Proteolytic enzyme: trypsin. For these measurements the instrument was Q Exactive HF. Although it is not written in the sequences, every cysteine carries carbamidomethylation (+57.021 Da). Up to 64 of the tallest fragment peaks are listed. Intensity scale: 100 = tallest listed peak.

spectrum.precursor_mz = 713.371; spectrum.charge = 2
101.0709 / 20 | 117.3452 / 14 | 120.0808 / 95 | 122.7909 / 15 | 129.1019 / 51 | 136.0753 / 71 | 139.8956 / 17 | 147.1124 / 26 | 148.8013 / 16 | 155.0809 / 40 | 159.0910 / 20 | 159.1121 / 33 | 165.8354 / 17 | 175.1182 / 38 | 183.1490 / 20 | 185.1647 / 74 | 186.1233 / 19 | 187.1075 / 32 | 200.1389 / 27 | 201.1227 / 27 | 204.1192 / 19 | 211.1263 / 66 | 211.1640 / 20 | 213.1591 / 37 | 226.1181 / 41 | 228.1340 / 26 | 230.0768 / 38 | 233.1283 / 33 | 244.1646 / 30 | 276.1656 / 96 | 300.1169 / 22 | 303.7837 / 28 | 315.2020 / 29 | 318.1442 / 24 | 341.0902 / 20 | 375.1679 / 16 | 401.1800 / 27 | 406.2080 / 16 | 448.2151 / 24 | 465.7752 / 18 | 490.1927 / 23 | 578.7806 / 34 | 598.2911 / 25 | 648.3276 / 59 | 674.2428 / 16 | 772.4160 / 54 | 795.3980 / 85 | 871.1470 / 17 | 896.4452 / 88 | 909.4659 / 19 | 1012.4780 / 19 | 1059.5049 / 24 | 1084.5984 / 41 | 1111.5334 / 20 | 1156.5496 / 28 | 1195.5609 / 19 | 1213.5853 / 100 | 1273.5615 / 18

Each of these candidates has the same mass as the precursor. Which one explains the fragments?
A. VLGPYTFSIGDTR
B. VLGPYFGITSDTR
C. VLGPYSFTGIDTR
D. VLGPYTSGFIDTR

A
b and y ions that find a matching peak: 11 for A, 8 for B, 8 for C and 9 for D.

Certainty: 0.99
Fragment matches:
imm. F	120.0808
imm. Y	136.0753
int. GP	155.0809
y1	175.1182
a2	185.1647
int. SI	201.1227
b2	213.1591
y2	276.1656
int. GPY	318.1442
y4	448.2151
y10²⁺	578.7806
y11-H2O²⁺	598.2911
y6	648.3276
y7	795.3980
y8	896.4452
y9	1059.5049
y10	1156.5496
y11-H2O	1195.5609
y11	1213.5853